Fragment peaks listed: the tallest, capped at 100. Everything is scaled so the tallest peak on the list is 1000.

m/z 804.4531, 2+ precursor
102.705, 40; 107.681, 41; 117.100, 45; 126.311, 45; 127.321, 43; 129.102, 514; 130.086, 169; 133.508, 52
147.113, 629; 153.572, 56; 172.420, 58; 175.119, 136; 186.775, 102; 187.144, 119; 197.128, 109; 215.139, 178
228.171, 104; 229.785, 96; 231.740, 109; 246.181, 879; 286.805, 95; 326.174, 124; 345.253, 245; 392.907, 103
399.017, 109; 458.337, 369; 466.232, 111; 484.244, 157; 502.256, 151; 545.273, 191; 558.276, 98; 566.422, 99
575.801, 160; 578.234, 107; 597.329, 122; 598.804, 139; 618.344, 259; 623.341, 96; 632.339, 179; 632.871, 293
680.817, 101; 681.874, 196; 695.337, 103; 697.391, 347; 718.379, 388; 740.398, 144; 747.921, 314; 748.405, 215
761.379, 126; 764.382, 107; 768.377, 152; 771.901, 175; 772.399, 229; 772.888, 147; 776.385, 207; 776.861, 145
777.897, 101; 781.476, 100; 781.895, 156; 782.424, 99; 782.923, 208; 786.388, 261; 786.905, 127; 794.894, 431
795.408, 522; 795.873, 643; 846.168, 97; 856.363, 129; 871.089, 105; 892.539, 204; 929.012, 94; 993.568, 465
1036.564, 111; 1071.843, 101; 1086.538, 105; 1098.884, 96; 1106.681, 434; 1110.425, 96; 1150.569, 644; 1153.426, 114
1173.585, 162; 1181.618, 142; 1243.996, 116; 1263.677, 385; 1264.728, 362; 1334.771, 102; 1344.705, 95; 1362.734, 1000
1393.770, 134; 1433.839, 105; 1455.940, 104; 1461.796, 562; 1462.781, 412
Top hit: LTESAITYRDIVVK
How sure: very strong
Formula: C72H122N18O23
Monoisotopic mass: 1606.8930 Da
Precursor error: -0.9 ppm
Matched intensity: 51%
Measured neutral mass: 1606.892 Da
Order taken from the database: S4-A5, Y8-D10
Annotated peaks: y1 (147.113) | y2 (246.181) | y3 (345.253) | y4 (458.337) | y7 (892.539) | y8 (993.568) | y9 (1106.681) | y11 (1264.728) | y11++ (632.871) | y12 (1393.770) | y12++ (697.391) | y13++ (747.921) | b2 (215.139) | b5 (502.256) | b10 (1150.569) | b10++ (575.801) | b11 (1263.677) | b11++ (632.339) | b12 (1362.734) | b12++ (681.874) | b13 (1461.796) | y1-H2O (129.102) | y1-NH3 (130.086) | y2-H2O (228.171) | b2-H2O (197.128) | b3-H2O (326.174) | b5-H2O (484.244) | b6-H2O (597.329) | b11-H2O++ (623.341) | b12-H2O (1344.705) | a2 (187.144)

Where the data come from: Sample conditions: run type: standard. The spectra were recorded with HCD fragmentation. No biological sample was used; the peptides were synthesised.